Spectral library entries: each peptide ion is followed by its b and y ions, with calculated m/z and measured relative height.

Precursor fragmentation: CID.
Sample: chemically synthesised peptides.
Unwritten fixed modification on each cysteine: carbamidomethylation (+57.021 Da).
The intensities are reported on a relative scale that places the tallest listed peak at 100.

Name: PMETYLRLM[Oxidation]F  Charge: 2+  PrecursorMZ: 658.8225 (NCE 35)
m_z:229.101; ab:16.7; label:b2
m_z:313.122; ab:8.3; label:y2
m_z:358.143; ab:27.1; label:b3
m_z:426.206; ab:10.4; label:y3
m_z:446.223; ab:4.2; label:b7^2+
m_z:459.191; ab:12.5; label:b4
m_z:502.765; ab:8.3; label:b8^2+
m_z:544.776; ab:12.5; label:y8^2+
m_z:576.283; ab:100.0; label:b9^2+
m_z:582.307; ab:45.8; label:y4
m_z:610.296; ab:4.2; label:y9^2+
m_z:622.254; ab:18.8; label:b5
m_z:695.391; ab:56.2; label:y5
m_z:735.338; ab:14.6; label:b6
m_z:858.454; ab:43.8; label:y6
m_z:891.439; ab:31.2; label:b7
m_z:959.502; ab:62.5; label:y7
m_z:1004.523; ab:18.8; label:b8
m_z:1088.544; ab:89.6; label:y8
m_z:1219.585; ab:16.7; label:y9

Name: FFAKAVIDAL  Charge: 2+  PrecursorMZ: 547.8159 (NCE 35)
m_z:203.139; ab:9.1; label:y2
m_z:295.144; ab:18.2; label:b2
m_z:318.166; ab:9.1; label:y3
m_z:366.181; ab:4.5; label:b3
m_z:431.250; ab:18.2; label:y4
m_z:446.750; ab:13.6; label:b8^2+
m_z:482.269; ab:100.0; label:b9^2+
m_z:494.276; ab:4.5; label:b4
m_z:530.318; ab:18.2; label:y5
m_z:664.382; ab:40.9; label:b6
m_z:729.451; ab:4.5; label:y7
m_z:777.466; ab:45.5; label:b7
m_z:800.488; ab:40.9; label:y8
m_z:892.493; ab:27.3; label:b8
m_z:963.530; ab:45.5; label:b9

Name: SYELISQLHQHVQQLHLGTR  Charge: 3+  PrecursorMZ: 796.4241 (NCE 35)
m_z:223.640; ab:2.0; label:y4^2+
m_z:251.103; ab:5.0; label:b2
m_z:333.188; ab:3.0; label:y3
m_z:380.145; ab:10.0; label:b3
m_z:446.272; ab:3.0; label:y4
m_z:476.770; ab:1.0; label:y8^2+
m_z:493.229; ab:11.0; label:b4
m_z:526.304; ab:3.0; label:y9^2+
m_z:583.331; ab:9.0; label:y5
m_z:594.833; ab:7.0; label:y10^2+
m_z:606.313; ab:4.0; label:b5
m_z:658.863; ab:3.0; label:y11^2+
m_z:668.836; ab:5.0; label:b11^2+
m_z:693.345; ab:1.0; label:b6
m_z:696.415; ab:5.0; label:y6
m_z:718.370; ab:5.0; label:b12^2+
m_z:727.392; ab:26.0; label:y12^2+
m_z:782.399; ab:6.0; label:b13^2+
m_z:783.934; ab:17.0; label:y13^2+
m_z:821.404; ab:2.0; label:b7
m_z:824.474; ab:5.0; label:y7
m_z:846.429; ab:6.0; label:b14^2+
m_z:847.964; ab:6.0; label:y14^2+
m_z:891.480; ab:100.0; label:y15^2+
m_z:902.971; ab:7.0; label:b15^2+
m_z:934.488; ab:3.0; label:b8
m_z:948.022; ab:50.0; label:y16^2+
m_z:952.532; ab:10.0; label:y8
m_z:971.500; ab:4.0; label:b16^2+
m_z:1004.564; ab:27.0; label:y17^2+
m_z:1028.042; ab:5.0; label:b17^2+
m_z:1051.601; ab:5.0; label:y9
m_z:1056.553; ab:1.0; label:b18^2+
m_z:1069.085; ab:28.0; label:y18^2+
m_z:1071.547; ab:5.0; label:b9
m_z:1107.077; ab:1.0; label:b19^2+
m_z:1188.660; ab:3.0; label:y10
m_z:1199.605; ab:2.0; label:b10
m_z:1316.718; ab:1.0; label:y11
m_z:1336.664; ab:2.0; label:b11

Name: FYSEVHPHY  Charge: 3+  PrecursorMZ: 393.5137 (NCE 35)
m_z:182.081; ab:2.0; label:y1
m_z:311.139; ab:9.0; label:b2
m_z:326.664; ab:15.0; label:y5^2+
m_z:382.174; ab:4.0; label:b6^2+
m_z:416.193; ab:7.0; label:y3
m_z:434.701; ab:100.0; label:y7^2+
m_z:499.230; ab:6.0; label:b8^2+
m_z:516.233; ab:24.0; label:y8^2+
m_z:527.214; ab:1.0; label:b4
m_z:553.252; ab:2.0; label:y4
m_z:652.320; ab:2.0; label:y5